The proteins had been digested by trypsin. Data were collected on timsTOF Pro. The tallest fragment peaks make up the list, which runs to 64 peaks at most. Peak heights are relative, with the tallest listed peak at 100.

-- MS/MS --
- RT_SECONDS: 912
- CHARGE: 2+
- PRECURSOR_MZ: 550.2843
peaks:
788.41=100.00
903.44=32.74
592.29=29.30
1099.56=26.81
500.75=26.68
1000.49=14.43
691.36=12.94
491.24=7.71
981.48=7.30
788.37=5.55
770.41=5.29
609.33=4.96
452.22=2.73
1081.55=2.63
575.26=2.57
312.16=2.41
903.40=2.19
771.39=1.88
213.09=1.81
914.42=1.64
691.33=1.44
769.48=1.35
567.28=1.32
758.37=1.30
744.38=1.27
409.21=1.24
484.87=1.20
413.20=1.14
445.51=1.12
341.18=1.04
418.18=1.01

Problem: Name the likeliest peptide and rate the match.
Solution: VPDPVTGQMR (0.99)

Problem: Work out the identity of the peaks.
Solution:
b3: 312.16
b4: 409.21
internal-TGQM: 418.18
y4: 491.24
y9(2+): 500.75
internal-PDPVTG: 567.28
y5-17: 575.26
y5: 592.29
b6: 609.33
y6: 691.36
y7-18: 770.41
y7-17: 771.39
y7: 788.41
y8: 903.44
y9: 1000.49
precursor: 1099.56

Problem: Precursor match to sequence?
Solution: The deviation from the calculated m/z of 550.2819 is +4.4 ppm.